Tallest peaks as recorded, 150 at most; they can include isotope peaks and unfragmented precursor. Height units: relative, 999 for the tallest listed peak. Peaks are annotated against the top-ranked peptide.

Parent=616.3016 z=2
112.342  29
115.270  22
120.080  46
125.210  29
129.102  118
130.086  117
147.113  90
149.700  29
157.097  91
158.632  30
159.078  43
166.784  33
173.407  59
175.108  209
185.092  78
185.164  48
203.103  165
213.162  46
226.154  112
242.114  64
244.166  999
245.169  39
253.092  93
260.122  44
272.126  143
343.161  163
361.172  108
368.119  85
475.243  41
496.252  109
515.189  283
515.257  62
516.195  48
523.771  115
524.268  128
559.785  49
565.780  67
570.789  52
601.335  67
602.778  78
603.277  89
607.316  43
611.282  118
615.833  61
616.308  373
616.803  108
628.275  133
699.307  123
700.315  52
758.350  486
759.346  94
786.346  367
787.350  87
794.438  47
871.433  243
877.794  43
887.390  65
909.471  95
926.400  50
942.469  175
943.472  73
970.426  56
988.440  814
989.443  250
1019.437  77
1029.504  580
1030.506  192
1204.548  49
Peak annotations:
147.113	y1
244.166	y2
496.252	y4
611.282	y5
758.350	y6
871.433	y7
942.469	y8
1029.504	y9
515.257	y9(2+)
565.780	y10(2+)
203.103	b2
361.172	b4
988.440	b9
129.102	y1-H2O
130.086	y1-NH3
226.154	y2-H2O
185.092	b2-H2O
272.126	b3-H2O
343.161	b4-H2O
970.426	b9-H2O
175.108	a2
616.308	precursor(2+)
159.078	internal SA
253.092	internal DH
368.119	internal DHD
515.189	internal FDHD
120.080	immonium F
245.169	y2+i
516.195	internal FDHD+i
943.472	y8+i
989.443	b9+i
1030.506	y9+i
Leading candidate: TTSAIFDHDPK (prob. 99%)
Modified residues: none
Formula: C54H82N14O19
Precursor mass error: +0.5 ppm
Intensity explained: 71%
Bonds covered: 9 of 10
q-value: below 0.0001
Source protein: Penicillin-binding protein A (pbpA, A0A0D8FUB7)
Protein positions: 221-231

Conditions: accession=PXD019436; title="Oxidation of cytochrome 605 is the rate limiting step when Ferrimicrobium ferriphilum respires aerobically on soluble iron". The analysed material came from Ferrimicrobium acidiphilum DSM 19497. Recorded for this sample: strain: DSM 19497; material: cells. The peptides result from digestion with trypsin. The instrument in this experiment was Orbitrap Fusion; ions were fragmented by HCD.